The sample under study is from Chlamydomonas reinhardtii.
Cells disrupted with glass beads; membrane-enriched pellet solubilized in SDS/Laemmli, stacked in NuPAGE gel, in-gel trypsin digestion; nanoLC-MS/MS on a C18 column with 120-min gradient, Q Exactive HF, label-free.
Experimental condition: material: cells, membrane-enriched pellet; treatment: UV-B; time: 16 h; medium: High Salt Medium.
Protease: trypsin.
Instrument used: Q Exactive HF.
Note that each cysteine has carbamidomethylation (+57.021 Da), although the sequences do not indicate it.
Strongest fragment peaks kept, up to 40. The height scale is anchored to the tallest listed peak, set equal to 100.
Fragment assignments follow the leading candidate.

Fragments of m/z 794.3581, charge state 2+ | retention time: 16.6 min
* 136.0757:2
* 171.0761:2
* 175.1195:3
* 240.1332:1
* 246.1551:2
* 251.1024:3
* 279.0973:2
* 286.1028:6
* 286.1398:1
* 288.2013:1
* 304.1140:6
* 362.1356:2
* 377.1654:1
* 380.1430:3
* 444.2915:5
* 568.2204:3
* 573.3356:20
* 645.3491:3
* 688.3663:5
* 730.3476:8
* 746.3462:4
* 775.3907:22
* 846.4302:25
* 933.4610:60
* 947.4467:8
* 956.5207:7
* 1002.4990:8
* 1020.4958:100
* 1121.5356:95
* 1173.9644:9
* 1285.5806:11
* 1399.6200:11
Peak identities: y1 +R = 175.1195, y2 +L = 288.2013, y4 +GV = 444.2915, y5 +E = 573.3356, y6 +D = 688.3663, y7 +S = 775.3907, y8 +A = 846.4302, y9 +S = 933.4610, y10 +S = 1020.4958, y11 +T = 1121.5356, y13 +DY = 1399.6200, b3 +STD = 304.1140, b5 +YT = 568.2204, y10-H2O = 1002.4990, b2-H2O = 171.0761, b3-H2O = 286.1028, int(DY-CO) = 251.1024, int(DY) = 279.0973, int(EGV) = 286.1398, int(TDY-H2O) = 362.1356, int(TDY) = 380.1430, imm. Y = 136.0757
Rank 1: STDYTSSASDEGVLR (prob. 0.99)
Mods: none
Chemical formula: C64H102N18O29
Mass error: -2.7 ppm
From protein: Uncharacterized protein (CHLRE_08g382800v5, A0A2K3DI58)
Taxon: Chlamydomonas reinhardtii
Precursor neutral mass: 1586.702 Da
Specificity: one end was not made by the enzyme
Residues the ladder does not order: S1-T2, G12-V13